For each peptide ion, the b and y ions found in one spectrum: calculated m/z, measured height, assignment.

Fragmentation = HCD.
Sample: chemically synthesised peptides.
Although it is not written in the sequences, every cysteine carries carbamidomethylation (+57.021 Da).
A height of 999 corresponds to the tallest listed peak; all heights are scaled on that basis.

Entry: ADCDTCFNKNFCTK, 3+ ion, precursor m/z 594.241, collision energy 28
147.113 : 30 (y1)
187.071 : 240 (b2)
248.160 : 50 (y2)
347.102 : 50 (b3)
399.202 : 30 (y6^2+)
408.191 : 50 (y3)
456.224 : 30 (y7^2+)
529.758 : 50 (y8^2+)
555.260 : 50 (y4)
609.773 : 120 (y9^2+)
660.297 : 360 (y10^2+)
669.302 : 90 (y5)
717.811 : 559 (y11^2+)
797.397 : 40 (y6)
797.826 : 999 (y12^2+)
855.339 : 430 (y13^2+)
911.440 : 50 (y7)
1058.509 : 40 (y8)
1218.539 : 20 (y9)
1319.587 : 10 (y10)

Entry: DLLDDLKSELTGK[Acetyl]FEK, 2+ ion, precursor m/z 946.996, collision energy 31
147.113 : 130 (y1)
229.118 : 450 (b2)
276.155 : 90 (y2)
342.202 : 150 (b3)
423.224 : 360 (y3)
457.229 : 100 (b4)
572.256 : 300 (b5)
593.329 : 130 (y4)
650.351 : 140 (y5)
661.372 : 310 (y11^2+)
685.340 : 170 (b6)
751.398 : 310 (y6)
776.399 : 160 (y13^2+)
832.941 : 120 (y14^2+)
864.483 : 270 (y7)
889.483 : 280 (y15^2+)
1080.557 : 999 (y9)
1208.652 : 589 (y10)
1321.736 : 230 (y11)
1551.790 : 110 (y13)

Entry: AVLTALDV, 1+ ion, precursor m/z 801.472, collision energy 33
171.113 : 977 (b2)
233.113 : 413 (y2)
284.197 : 912 (b3)
346.197 : 326 (y3)
385.245 : 782 (b4)
417.234 : 109 (y4)
456.282 : 999 (b5)
518.282 : 130 (y5)
569.366 : 195 (b6)

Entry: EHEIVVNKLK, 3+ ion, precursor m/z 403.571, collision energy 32
147.113 : 150 (y1)
251.671 : 30 (y4^2+)
260.197 : 230 (y2)
267.109 : 450 (b2)
301.205 : 50 (y5^2+)
350.739 : 20 (y6^2+)
388.292 : 190 (y3)
396.151 : 999 (b3)
502.335 : 659 (y4)
509.235 : 589 (b4)
540.332 : 10 (y9^2+)
601.403 : 450 (y5)
608.304 : 260 (b5)
700.472 : 70 (y6)
707.372 : 20 (b6)

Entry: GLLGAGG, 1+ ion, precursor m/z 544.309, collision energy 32
133.061 : 593 (y2)
171.113 : 999 (b2)
204.098 : 395 (y3)
261.119 : 662 (y4)
284.197 : 511 (b3)
341.218 : 651 (b4)
374.203 : 720 (y5)
412.255 : 430 (b5)
469.277 : 93 (b6)